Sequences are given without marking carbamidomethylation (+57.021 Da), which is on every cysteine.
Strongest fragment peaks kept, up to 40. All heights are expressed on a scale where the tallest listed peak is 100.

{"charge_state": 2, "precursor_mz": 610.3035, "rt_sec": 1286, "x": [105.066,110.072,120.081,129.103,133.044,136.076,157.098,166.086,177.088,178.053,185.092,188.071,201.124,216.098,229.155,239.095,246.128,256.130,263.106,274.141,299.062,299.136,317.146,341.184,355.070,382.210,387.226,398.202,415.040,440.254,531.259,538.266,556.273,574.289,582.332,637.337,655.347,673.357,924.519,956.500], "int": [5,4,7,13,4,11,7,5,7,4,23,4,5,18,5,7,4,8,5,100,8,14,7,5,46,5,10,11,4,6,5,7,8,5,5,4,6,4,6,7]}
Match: SQTVSAVCLPSA (99%)
Mods: only the fixed ones | Formula: C50H86N14O19S | Monoisotopic mass: 1218.5914 Da | Error: +0.8 ppm | Cleavages seen: 7 of 11 | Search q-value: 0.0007 | Measured neutral mass: 1218.592 Da | Stretches of unproven order: S1-Q2, V4-A6, S11-A12
Ions assigned: 177.088 (y2); 274.141 (y3); 387.226 (y4); 216.098 (b2); 317.146 (b3); 574.289 (b6); 673.357 (b7); 256.130 (y3-18); 299.136 (b3-18); 398.202 (b4-18); 556.273 (b6-18); 655.347 (b7-18); 157.098 (internal PS-28); 185.092 (internal PS); 201.124 (internal TV); 133.044 (immonium C(cam))

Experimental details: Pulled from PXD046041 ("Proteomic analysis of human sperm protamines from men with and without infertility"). Source species: Homo sapiens. Protease for the digest: chymotrypsin. The mass spectrometer used for acquisition was Orbitrap Fusion Lumos.